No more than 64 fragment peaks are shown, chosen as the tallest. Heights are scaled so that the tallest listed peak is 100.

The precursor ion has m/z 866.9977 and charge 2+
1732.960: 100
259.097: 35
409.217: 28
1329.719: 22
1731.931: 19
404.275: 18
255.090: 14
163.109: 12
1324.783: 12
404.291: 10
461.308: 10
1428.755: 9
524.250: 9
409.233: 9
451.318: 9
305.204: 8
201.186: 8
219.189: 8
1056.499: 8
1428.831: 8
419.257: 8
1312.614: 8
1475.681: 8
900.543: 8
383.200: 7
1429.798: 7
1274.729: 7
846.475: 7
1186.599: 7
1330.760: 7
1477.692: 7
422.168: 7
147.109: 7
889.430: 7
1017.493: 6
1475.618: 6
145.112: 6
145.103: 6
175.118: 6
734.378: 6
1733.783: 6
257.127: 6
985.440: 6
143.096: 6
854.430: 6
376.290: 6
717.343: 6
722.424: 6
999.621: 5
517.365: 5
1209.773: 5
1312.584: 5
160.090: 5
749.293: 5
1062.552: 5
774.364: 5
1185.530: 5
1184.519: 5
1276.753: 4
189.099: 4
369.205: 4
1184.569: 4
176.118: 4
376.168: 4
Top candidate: (itraq8)-VGPISAAVPIN(deam)SFR
Confidence: secure, 99%
Modifications: an iTRAQ 8-plex tag on the N-terminus and deamidation on N11 | Theoretical neutral mass: 1731.9826 Da | Intensity explained: 24% | Bonds covered: 8 of 13 | Order not shown by the fragments: P3-I4, S5-A7, P9-I10, S12-F13
Labelled peaks: {"y1": 175.12, "a1": 376.29, "b1": 404.28, "y3": 409.22, "b2": 461.31, "y4": 524.25, "y6-NH3": 717.34, "y6": 734.38, "b7": 900.54, "b8": 999.62, "y10": 1062.55, "b10": 1209.77, "b11": 1324.78, "y13": 1329.72}

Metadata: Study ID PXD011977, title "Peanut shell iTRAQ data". Taxon: Arachis hypogaea. Sample conditions: run type: fraction series; material: shell; extract: high-pH reversed-phase peptide fraction; itraq channels: mixed treatment conditions. Digestion: trypsin. The instrument in this experiment was TripleTOF 5600.